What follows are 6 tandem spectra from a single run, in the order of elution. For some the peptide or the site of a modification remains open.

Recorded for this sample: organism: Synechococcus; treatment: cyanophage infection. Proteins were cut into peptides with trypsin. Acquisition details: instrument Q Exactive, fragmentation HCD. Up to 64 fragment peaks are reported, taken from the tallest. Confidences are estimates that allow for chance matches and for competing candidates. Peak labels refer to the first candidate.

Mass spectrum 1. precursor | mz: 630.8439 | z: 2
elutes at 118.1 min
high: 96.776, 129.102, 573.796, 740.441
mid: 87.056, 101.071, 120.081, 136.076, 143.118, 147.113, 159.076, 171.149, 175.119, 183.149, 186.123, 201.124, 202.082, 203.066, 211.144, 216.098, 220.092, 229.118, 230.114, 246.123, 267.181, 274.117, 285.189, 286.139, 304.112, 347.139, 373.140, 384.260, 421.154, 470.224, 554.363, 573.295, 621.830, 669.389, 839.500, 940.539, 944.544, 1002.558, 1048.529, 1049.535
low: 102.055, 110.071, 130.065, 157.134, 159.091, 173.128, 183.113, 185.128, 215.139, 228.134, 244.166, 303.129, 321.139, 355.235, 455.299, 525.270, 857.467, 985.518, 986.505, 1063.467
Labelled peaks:
ion	m/z
y2	220.09
y3	321.14
b2	186.12
b3	285.19
b4	384.26
b6	554.36
b7	669.39
b9	839.50
b10	940.54
y2-H2O	202.08
y2-NH3	203.07
y3-H2O	303.13
y3-NH3	304.11
b3-H2O	267.18
p-H2O^2	621.83
int GID	286.14
imm(N)	87.06
Top candidate: GKVVGIDLGTTNS, probability 99%

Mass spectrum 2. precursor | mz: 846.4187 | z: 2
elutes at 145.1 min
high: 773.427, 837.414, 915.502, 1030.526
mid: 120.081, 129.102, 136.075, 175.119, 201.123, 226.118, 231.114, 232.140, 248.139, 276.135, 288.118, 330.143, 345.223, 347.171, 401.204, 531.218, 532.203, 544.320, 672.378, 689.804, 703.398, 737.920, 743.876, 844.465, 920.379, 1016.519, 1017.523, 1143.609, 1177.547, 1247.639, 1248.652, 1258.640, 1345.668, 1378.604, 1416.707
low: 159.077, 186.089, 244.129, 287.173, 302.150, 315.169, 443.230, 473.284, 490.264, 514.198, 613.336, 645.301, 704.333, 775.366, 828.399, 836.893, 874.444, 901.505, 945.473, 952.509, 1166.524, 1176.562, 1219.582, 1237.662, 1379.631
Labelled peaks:
ion	m/z
y1	175.12
y2	232.14
y3	345.22
y4	473.28
y5	544.32
y6	672.38
y7	773.43
y8	844.47
y9	915.50
y10	1030.53
y11	1143.61
y12	1258.64
y13	1345.67
y14	1416.71
b2	276.14
b3	347.17
b3-NH3	330.14
b5-H2O	531.22
b5-NH3	532.20
a2	248.14
p-H2O^2	837.41
int AS	159.08
int AAT-H2O	226.12
int AAT	244.13
imm(F)	120.08
Top candidate: QFASDLDAATQAQLGR, probability 99%

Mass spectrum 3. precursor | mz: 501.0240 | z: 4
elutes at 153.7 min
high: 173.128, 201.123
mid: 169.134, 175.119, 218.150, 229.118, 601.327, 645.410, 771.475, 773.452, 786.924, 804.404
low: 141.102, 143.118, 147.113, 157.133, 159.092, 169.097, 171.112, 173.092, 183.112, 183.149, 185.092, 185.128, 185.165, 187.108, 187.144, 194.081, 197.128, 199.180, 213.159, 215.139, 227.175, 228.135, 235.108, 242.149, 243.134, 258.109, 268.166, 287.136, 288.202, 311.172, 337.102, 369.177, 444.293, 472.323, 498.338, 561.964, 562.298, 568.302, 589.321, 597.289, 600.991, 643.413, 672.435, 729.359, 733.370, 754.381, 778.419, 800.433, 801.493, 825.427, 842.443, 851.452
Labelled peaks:
ion	m/z
y1	147.11
y2	218.15
y5	589.32
y13^2	786.92
y14^2	851.45
y15^3	600.99
b2	201.12
y13-NH3^2	778.42
y14-H2O^2	842.44
b2-H2O	183.11
a2	173.13
y15^3+i	601.33
Top candidate: SLVEEDKLELAK(cam)ELEAK, probability 10% / SLVEEDK(cam)LELAKELEAK, probability 10% / SLVEED(cam)KLELAKELEAK, probability 5% / SLVEE(cam)DKLELAKELEAK, probability 5%
Positional isomers that this scan does not fully resolve.

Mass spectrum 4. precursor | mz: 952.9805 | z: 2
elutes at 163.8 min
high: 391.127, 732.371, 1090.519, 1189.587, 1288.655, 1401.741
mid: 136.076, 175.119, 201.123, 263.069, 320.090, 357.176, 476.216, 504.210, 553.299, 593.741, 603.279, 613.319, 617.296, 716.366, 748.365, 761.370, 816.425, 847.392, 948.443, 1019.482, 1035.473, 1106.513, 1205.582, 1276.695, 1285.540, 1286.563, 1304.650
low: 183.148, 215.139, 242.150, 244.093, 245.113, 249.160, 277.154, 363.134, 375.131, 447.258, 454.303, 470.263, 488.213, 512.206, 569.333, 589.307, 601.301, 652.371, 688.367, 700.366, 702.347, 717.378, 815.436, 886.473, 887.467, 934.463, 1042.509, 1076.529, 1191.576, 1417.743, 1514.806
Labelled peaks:
ion	m/z
y7	732.37
y8	847.39
y9	948.44
y10	1019.48
y11	1090.52
y12	1189.59
y13	1288.66
y14	1401.74
b2	263.07
b3	320.09
b4	391.13
b5	504.21
b6	617.30
b7	716.37
b8	815.44
b9	886.47
b6-CH4SO	553.30
a4	363.13
a5	476.22
a7	688.37
int GAI	242.15
int DGA	244.09
int DGAI	357.18
int DGAM	375.13
Top candidate: M(ox)DGAILVVAATDGAMPQTK, probability 99%

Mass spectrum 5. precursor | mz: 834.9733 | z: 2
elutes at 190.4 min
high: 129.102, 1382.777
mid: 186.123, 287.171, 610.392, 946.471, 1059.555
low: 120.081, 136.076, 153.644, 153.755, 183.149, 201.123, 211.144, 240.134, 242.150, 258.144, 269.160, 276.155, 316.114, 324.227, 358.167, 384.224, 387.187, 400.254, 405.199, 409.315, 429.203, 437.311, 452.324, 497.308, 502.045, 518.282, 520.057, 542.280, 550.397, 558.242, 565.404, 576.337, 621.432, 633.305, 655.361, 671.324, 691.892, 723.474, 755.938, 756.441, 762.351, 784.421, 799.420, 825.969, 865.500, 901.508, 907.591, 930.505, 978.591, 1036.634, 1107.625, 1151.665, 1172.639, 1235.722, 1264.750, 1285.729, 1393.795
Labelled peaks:
ion	m/z
y2	276.16
y3	405.20
y4	518.28
y5	633.31
y6	762.35
y8	946.47
y9	1059.56
y10	1172.64
y11	1285.73
y12	1382.78
y12^2	691.89
y13^2	755.94
b3	287.17
b4	384.22
b5	497.31
b6	610.39
b7	723.47
b9	907.59
b10	1036.63
b11	1151.67
b11^2	576.34
b12	1264.75
b13	1393.80
y2-H2O	258.14
y3-H2O	387.19
b3-H2O	269.16
p-H2O^2	825.97
int PL-CO	183.15
int GK	186.12
int PL	211.14
int AED	316.11
int PLL	324.23
int PLLI	437.31
int KPLL	452.32
int PLLII	550.40
int PLLIIA	621.43
y13^2+i	756.44
Top candidate: TGKPLLIIAEDIEKE, probability 99%

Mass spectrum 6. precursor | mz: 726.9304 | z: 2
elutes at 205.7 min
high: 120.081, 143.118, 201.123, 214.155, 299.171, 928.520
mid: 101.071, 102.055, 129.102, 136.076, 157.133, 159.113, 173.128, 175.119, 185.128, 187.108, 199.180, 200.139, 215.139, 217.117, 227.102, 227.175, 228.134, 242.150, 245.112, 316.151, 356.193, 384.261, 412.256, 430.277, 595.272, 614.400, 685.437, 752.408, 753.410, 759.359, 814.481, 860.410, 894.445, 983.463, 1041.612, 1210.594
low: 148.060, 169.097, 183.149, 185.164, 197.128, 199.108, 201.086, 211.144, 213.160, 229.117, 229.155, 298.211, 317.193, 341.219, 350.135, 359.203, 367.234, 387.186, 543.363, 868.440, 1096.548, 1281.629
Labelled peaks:
ion	m/z
y1	175.12
y3	317.19
y4	430.28
y5	543.36
y6	614.40
y7	685.44
y8	814.48
y9	928.52
y10	1041.61
b2	185.13
b3	299.17
b4	412.26
a2	157.13
a4	384.26
int ALL	298.21
int NLI	341.22
imm(E)	102.06
Top candidate: LANLINEAALLAAR, probability 95%